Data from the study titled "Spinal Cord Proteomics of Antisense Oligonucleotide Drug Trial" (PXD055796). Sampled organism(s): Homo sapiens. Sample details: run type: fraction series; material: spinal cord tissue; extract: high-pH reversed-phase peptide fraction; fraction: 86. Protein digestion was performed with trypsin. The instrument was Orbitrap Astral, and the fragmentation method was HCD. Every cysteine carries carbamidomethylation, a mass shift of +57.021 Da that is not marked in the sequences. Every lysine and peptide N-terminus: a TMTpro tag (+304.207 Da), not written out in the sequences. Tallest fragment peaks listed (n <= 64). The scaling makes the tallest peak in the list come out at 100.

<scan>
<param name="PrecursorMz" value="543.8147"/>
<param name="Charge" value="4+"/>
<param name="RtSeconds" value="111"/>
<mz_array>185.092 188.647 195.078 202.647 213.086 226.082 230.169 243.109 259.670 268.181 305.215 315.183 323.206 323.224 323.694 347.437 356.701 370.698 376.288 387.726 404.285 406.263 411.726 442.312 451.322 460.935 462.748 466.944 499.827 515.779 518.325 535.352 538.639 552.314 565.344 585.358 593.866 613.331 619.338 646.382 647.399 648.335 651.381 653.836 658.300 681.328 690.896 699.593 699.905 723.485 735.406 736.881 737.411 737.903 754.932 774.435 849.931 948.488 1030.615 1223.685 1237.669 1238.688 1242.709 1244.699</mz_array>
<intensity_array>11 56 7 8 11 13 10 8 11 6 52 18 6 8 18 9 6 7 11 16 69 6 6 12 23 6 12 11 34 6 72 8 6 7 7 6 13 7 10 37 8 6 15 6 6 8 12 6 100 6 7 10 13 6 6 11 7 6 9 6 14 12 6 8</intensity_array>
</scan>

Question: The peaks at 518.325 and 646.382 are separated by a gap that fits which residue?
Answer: Here the gap is 128.057, a match for glutamine (Q) with its residue mass of 128.059.

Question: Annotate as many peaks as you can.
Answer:
mz,ion
451.322,y1+ +K
442.312,y2++ +K
499.827,y3++ +D
593.866,y5++ +TS
651.381,y6++ +N(+0.98)
699.905,y7++ +P
466.944,y7+++
552.314,y9+++ +QQ
404.285,b1+ +V
518.325,b2+ +N
646.382,b3+ +Q
774.435,b4+ +Q
585.358,y5-NH3++
690.896,y7-H2O++
754.932,y8-H2O++
376.288,a1+
185.092,internal PN(+0.98)-CO
213.086,internal PN(+0.98)
243.109,internal NQ
948.488,internal PN(+0.98)TSDK
305.215,tag ion

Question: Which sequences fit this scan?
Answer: VNQQPN(+0.98)TSDKK
Match confidence: very high
Other contenders: none

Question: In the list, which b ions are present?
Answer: b1, b2, b3 and b4.